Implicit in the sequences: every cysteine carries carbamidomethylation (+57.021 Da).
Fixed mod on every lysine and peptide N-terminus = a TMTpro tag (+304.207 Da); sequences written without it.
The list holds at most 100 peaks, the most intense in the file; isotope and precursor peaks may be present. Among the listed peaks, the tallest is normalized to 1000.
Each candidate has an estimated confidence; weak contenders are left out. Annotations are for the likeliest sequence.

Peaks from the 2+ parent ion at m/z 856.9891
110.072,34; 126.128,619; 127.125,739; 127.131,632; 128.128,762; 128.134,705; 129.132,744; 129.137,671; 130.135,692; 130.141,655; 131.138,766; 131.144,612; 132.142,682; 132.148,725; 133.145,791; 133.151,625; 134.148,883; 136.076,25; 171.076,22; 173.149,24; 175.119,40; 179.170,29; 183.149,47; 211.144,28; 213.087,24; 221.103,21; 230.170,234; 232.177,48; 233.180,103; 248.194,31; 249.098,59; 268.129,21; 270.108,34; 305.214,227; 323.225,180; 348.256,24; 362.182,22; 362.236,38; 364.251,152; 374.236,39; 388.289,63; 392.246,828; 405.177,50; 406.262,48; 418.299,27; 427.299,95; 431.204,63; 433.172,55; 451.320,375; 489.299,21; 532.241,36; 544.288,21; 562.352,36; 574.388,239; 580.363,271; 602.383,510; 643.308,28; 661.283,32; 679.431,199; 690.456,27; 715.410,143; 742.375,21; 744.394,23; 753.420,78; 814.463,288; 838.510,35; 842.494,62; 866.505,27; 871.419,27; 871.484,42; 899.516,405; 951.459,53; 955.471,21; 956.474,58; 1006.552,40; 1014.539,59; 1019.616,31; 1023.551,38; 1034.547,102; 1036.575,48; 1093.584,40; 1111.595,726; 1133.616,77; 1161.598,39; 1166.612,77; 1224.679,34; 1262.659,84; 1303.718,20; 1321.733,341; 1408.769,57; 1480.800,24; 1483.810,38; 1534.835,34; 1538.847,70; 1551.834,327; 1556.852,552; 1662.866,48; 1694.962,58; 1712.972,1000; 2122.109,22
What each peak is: [(126.128, "reporter ion"), (127.125, "reporter ion"), (127.131, "reporter ion"), (128.128, "reporter ion"), (128.134, "reporter ion"), (129.132, "reporter ion"), (129.137, "reporter ion"), (130.135, "reporter ion"), (130.141, "reporter ion"), (131.138, "reporter ion"), (131.144, "reporter ion"), (132.142, "reporter ion"), (132.148, "reporter ion"), (133.145, "reporter ion"), (133.151, "reporter ion"), (134.148, "reporter ion"), (136.076, "imm(Y)"), (183.149, "internal-PL-28"), (211.144, "internal-PL"), (213.087, "internal-PD"), (270.108, "internal-PDG"), (305.214, "intact tag"), (364.251, "a1"), (392.246, "b1"), (433.172, "internal-PDGY"), (451.320, "y1"), (489.299, "b2"), (532.241, "internal-PDGYV"), (562.352, "y2-18"), (574.388, "a3"), (580.363, "y2"), (602.383, "b3"), (643.308, "internal-PLPDGY"), (661.283, "internal-PDGYVE"), (679.431, "y3"), (814.463, "b5"), (842.494, "y4"), (871.484, "b6"), (899.516, "y5"), (1006.552, "a7"), (1014.539, "y6"), (1034.547, "b7"), (1093.584, "y7-18"), (1111.595, "y7"), (1133.616, "b8"), (1224.679, "y8"), (1262.659, "b9"), (1303.718, "y9-18"), (1321.733, "y9"), (1712.972, "parent")]
Leading candidate: SPLPDGYVEK
Reliability: very strong
Modifications: only the fixed ones | Precursor error: -0.3 ppm | Bonds covered: 9 of 9 | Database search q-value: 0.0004 | Organism: Python bivittatus | Observed mass: 1711.964 Da | Order taken from the database: none

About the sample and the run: The biological source of the sample is Python bivittatus. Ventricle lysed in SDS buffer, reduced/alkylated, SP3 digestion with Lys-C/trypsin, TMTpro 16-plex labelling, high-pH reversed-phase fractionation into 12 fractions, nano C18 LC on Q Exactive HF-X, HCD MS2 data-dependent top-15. Cleaved with trypsin. These spectra were measured on Q Exactive HF-X. Peaks come from MaxQuant's processed lists, in which most multiply charged fragments are given as 1+.